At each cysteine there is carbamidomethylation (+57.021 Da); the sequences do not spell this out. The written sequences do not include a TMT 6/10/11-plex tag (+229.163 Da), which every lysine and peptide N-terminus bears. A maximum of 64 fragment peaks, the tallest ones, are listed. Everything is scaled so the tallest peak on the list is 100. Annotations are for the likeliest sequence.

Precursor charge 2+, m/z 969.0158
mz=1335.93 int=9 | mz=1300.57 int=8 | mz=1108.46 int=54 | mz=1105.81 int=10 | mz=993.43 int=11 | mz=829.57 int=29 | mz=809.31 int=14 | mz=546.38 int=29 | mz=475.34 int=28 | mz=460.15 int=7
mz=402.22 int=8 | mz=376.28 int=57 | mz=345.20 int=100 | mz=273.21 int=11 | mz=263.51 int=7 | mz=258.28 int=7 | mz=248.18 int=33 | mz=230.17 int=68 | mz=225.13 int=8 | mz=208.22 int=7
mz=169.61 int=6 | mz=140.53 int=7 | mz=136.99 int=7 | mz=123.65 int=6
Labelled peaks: 376.28 is y_1 +K, 475.34 is y_2 +V, 546.38 is y_3 +A, 829.57 is y_6 +LGL, 345.20 is b_1 +N[+0.9840], 402.22 is b_2 +G, 809.31 is b_5 +SCC, 993.43 is b_7 +IA, 1108.46 is b_8 +D, 230.17 is intact tag
Suggested sequence: N[+0.9840]GSCCIADLGLAVK
Certainty: 99%
Also possible: none found
Modifications: deamidation on N1
Monoisotopic mass: 1936.0164 Da
Precursor mass error: +0.4 ppm
Protein: Bone morphogenetic protein receptor type-1A (BMPR1A, P36894)
Neutral mass: 1936.017 Da
Residues whose order the peaks leave open: S3-C5, I6-A7, L9-L11

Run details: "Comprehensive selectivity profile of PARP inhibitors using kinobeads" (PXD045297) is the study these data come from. Sample source (organism): Homo sapiens. The sample: material: lysate mix of HEK293, K-562, HepG2 cells and placenta; method: kinobeads pull-down, TMT labelled. Protease for the digest: trypsin.